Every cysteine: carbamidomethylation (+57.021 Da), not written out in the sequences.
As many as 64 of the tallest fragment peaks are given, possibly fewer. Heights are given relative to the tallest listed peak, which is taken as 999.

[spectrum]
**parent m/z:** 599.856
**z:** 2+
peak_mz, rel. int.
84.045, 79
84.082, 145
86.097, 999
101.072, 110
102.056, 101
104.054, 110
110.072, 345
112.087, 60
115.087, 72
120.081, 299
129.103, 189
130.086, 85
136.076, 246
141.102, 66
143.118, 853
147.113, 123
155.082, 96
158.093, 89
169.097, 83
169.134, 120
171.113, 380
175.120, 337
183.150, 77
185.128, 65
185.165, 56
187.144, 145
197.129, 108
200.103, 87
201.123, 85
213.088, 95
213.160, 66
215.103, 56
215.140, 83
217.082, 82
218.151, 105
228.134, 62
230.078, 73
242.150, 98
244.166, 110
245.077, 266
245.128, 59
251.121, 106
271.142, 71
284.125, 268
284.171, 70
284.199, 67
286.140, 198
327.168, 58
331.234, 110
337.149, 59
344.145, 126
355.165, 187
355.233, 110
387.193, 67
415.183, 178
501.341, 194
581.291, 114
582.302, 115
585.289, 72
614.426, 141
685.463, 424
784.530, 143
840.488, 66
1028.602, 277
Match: AVDEVALGLLAK
How sure: 0.99
Chemical formula: C54H95N13O17 | Calculated monoisotopic mass: 1197.6969 Da | Explained intensity: 58% | Bonds covered: 9 of 11 | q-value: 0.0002 | Source protein: Long-chain-fatty-acid--CoA ligase (fadD, A0ABY3YXM3) | Residues: 74-85 | Precursor neutral mass: 1197.697 Da
Peak labels: 84.045 = imm(E-H2O), 84.082 = imm(K-NH3), 86.097 = imm(L/I), 102.056 = imm(E), 129.103 = y1-H2O, 130.086 = y1-NH3, 143.118 = a2, 147.113 = y1, 171.113 = b2, 185.128 = AL internal, 201.123 = y2-NH3, 215.103 = VD internal, 217.082 = DE-CO internal, 218.151 = y2, 242.150 = ALG internal, 245.077 = DE internal, 284.199 = VAL internal, 286.140 = b3, 331.234 = y3, 344.145 = VDE internal, 355.233 = ALGL internal, 415.183 = b4, 501.341 = y5, 585.289 = b6, 614.426 = y6, 685.463 = y7, 784.530 = y8, 1028.602 = y10

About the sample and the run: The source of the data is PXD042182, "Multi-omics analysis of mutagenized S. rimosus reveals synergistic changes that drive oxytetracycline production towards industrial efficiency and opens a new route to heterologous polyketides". Sampled organism(s): Streptomyces rimosus subsp. rimosus. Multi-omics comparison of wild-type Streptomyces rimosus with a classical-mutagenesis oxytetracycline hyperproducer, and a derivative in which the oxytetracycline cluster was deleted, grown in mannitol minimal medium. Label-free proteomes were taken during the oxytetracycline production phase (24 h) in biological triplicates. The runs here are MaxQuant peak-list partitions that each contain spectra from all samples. The sample: material: cells. Digestion: trypsin. Mass spectrometer: Q Exactive HF. Fragment m/z values are singly charged equivalents where a charge could be assigned, and as recorded otherwise.